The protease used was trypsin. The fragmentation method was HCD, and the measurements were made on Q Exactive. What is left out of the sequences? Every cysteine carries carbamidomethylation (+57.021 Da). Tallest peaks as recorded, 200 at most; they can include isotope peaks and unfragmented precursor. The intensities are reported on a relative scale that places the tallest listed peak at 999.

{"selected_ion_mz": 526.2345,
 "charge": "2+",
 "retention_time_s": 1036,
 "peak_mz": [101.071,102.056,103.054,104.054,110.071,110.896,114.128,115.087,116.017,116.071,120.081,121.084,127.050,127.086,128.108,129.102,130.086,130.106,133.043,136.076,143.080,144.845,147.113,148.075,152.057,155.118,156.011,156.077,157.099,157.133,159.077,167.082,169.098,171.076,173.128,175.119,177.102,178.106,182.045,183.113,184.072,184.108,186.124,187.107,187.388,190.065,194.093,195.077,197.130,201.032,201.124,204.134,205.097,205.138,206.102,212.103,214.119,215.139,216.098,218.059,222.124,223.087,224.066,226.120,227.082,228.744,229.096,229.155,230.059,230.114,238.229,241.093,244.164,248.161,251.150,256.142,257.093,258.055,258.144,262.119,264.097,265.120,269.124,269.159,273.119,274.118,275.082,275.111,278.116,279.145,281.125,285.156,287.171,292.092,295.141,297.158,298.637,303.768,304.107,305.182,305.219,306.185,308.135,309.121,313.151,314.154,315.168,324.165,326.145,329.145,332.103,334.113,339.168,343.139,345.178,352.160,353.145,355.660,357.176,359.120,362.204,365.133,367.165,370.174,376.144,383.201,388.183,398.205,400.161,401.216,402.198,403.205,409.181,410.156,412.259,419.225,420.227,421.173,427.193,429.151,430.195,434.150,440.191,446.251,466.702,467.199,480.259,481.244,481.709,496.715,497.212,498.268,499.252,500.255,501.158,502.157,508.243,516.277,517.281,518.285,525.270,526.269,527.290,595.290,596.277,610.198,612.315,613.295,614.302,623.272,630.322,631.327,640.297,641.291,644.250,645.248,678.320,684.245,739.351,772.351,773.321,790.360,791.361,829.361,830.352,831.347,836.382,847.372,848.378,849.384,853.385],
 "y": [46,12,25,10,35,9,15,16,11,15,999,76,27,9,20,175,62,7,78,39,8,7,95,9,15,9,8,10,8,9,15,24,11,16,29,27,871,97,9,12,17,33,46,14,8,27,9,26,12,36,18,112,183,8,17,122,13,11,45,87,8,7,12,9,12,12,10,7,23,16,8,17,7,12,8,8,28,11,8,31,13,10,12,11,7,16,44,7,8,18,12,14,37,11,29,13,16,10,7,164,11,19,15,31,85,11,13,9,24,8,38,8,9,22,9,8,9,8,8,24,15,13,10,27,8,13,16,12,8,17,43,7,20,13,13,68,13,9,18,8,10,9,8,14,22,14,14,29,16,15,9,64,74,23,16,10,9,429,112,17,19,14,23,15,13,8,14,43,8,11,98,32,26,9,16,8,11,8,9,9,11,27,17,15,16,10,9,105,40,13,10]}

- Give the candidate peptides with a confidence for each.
  GFGCNPNTGK
Assignment confidence: 99%

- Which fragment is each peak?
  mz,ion
120.081,imm(F)
121.084,imm(F)+i
129.102,y(1)-H2O
130.086,y(1)-NH3
130.106,y(1)-H2O+i
133.043,imm(C(cam))
147.113,y(1)
159.077,internal TG
177.102,a(2)
178.106,a(2)+i
184.108,internal NP-CO
186.124,y(2)-H2O
187.107,y(2)-NH3
190.065,internal GC-CO
204.134,y(2)
205.097,b(2)
205.138,y(2)+i
206.102,b(2)+i
212.103,internal NP
216.098,internal NT
218.059,internal GC
262.119,b(3)
273.119,internal NTG
275.082,internal CN
287.171,y(3)-H2O
295.141,internal PNT-H2O
305.182,y(3)
306.185,y(3)+i
313.151,internal PNT
314.154,internal PNT+i
326.145,internal NPN
332.103,internal GCN
370.174,internal PNTG
401.216,y(4)-H2O
402.198,y(4)-NH3
419.225,y(4)
420.227,y(4)+i
427.193,internal NPNT
498.268,y(5)-H2O
499.252,y(5)-NH3
500.255,y(5)-NH3+i
516.277,y(5)
517.281,y(5)+i
518.285,y(5)+2i
612.315,y(6)-H2O
613.295,y(6)-NH3
614.302,y(6)-NH3+i
630.322,y(6)
631.327,y(6)+i
773.321,y(7)-NH3
829.361,y(8)-H2O
830.352,y(8)-NH3
847.372,y(8)
848.378,y(8)+i
849.384,y(8)+2i

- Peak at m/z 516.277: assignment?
  m/z 516.277 is labelled y(5), which refers to the last 5 residues (PNTGK), charge 1+.

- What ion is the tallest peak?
  The m/z 120.081 peak is imm(F), meaning the immonium ion of phenylalanine.

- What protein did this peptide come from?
  Laminin subunit alpha (LanA, Q00174), residues 2073 to 2082; number of other genes with the same peptide: 1.